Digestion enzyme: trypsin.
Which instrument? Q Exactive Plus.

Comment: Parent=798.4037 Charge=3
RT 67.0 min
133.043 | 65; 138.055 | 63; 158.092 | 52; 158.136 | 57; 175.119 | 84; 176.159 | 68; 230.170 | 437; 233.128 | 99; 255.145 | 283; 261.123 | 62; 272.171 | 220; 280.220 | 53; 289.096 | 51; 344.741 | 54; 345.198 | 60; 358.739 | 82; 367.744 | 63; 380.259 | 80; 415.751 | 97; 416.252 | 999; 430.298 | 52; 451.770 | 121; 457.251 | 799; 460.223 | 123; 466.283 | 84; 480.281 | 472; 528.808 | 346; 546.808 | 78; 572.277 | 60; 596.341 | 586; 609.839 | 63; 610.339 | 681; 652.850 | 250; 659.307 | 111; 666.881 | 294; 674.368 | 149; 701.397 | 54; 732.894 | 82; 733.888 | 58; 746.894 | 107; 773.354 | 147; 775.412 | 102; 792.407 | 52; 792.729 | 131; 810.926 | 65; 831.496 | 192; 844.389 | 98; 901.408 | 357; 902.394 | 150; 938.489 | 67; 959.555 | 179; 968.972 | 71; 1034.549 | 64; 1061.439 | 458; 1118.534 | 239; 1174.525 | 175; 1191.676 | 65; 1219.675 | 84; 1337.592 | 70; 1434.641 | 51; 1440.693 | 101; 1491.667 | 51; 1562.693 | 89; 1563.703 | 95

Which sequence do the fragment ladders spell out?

The precursor at m/z 798.4037 with charge 3+ has a neutral mass of 2392.189 Da.

y-ion ladder, read starting at the C-terminus, from H2O plus a proton (19.018):
y1 175.119: +156.101 = R
y2 272.171: +97.052 = P
y4 457.251: +185.080 = a gap that could be A + N, or G + Q
y5 572.277: +115.026 = D
y6 659.307: +87.030 = S
y7 773.354: +114.047 = N
y8 844.389: +71.035 = A
y9 901.408: +57.019 = G
y10 1061.439: +160.031 = C(+57.02)
y11 1174.525: +113.086 = L/I
y12 1337.592: +163.067 = Y
y13 1434.641: +97.049 = P
y14 1491.667: +57.026 = G
y15 1562.693: +71.026 = A
From the end of the y ladder to the whole peptide (MH+): 830.50 = a gap, not read here

From a start of one proton (1.007), the b ions read from the N-terminal end:
b 831.496: +830.489 = a gap, not read here
b 959.555: +128.059 = a gap that could be Q, or A + G
b 1219.675: +260.120 = a gap that could be L/I + M(+15.99), or P + Y

Reading, N- to C-terminus: (830.489 Da)AGPYLC(+57.02)GANSD(185.080 Da)PR (unresolved stretches are given as masses). L stands for leucine or isoleucine, which have the same mass.

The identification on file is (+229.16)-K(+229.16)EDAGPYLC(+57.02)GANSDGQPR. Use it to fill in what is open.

(+229.16)-K(+229.16)ED accounts for the 830.489 gap (calc. 830.490).
GQ accounts for the 185.080 gap (calc. 185.080).
Peptide mass: 2392.185 Da (calculated).

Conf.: confident
Fragment ions: 175.12 is y1; 272.17 is y2; 457.25 is y4; 572.28 is y5; 659.31 is y6; 773.35 is y7; 844.39 is y8; 901.41 is y9; 1061.44 is y10; 1174.53 is y11; 1337.59 is y12; 1434.64 is y13; 1491.67 is y14; 1562.69 is y15; 358.74 is b2++; 831.50 is b3; 416.25 is b3++; 451.77 is b4++; 959.56 is b5; 480.28 is b5++; 528.81 is b6++; 1219.68 is b7; 610.34 is b7++; 666.88 is b8++; 746.89 is b9++; 775.41 is b10++; 810.93 is b11++; 968.97 is b14++; 158.09 is y1-NH3; 255.15 is y2-NH3; 1191.68 is a7; 792.73 is parent-NH3+++; 233.13 is int. PY-CO; 261.12 is int. PY; 289.10 is int. C(+57.02)GA; 133.04 is imm C(cam); 230.17 is intact tag; 1563.70 is y15 13C